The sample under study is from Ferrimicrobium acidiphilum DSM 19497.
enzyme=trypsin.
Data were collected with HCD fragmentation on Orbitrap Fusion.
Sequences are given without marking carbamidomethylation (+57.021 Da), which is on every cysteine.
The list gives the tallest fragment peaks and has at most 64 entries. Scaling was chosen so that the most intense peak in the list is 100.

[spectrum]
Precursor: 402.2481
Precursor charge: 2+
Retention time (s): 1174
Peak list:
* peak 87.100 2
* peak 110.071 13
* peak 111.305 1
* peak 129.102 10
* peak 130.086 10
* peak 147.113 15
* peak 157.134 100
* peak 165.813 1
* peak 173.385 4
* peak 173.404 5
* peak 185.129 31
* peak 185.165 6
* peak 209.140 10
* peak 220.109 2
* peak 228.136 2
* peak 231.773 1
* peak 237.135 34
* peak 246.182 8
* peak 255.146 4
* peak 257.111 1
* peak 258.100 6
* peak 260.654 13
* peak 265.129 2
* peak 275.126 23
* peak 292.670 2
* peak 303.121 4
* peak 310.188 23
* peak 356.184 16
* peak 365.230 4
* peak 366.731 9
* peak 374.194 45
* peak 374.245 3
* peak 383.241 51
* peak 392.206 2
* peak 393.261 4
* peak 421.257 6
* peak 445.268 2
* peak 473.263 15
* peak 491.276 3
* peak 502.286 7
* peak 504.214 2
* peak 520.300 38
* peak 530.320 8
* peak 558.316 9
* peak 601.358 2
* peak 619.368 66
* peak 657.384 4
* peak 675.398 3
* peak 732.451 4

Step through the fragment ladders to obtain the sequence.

The 2+ precursor at m/z 402.2481 corresponds to a neutral mass of 802.482 Da.

From the C-terminus, the y series, with water plus one proton (19.018) as its origin:
y1 147.113: +128.095 = K
y2 246.182: +99.069 = V
y3 383.241: +137.059 = H
y4 520.300: +137.059 = H
y5 619.368: +99.068 = V
y6 732.451: +113.083 = L/I
From the final y ion to the whole peptide (MH+): 71.04 = A

b series from the N-terminal end, starting value H+ (1.007):
b2 185.129: +184.122 = perhaps A + L/I (order unknown)
b4 421.257: +236.128 = perhaps H + V (order unknown)
b5 558.316: +137.059 = H
b6 657.384: +99.068 = V
Last b -> MH+ - H2O (whole peptide): 128.09 = K

Calculated mass 802.481 Da; matched peptide AIVHHVK. The mass differences alone cannot distinguish L from I.

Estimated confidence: confident, 99%
Assigned peaks: 147.113 -> y1+, 246.182 -> y2+, 383.241 -> y3+, 520.300 -> y4+, 260.654 -> y4++, 619.368 -> y5+, 310.188 -> y5++, 732.451 -> y6+, 366.731 -> y6++, 185.129 -> b2+, 421.257 -> b4+, 558.316 -> b5+, 657.384 -> b6+, 129.102 -> y1-H2O+, 130.086 -> y1-NH3+, 365.230 -> y3-H2O+, 502.286 -> y4-H2O+, 157.134 -> a2+, 393.261 -> a4+, 530.320 -> a5+, 209.140 -> internal-VH-CO, 237.135 -> internal-VH, 275.126 -> internal-HH, 374.194 -> internal-VHH, 473.263 -> internal-VHHV, 110.071 -> H immonium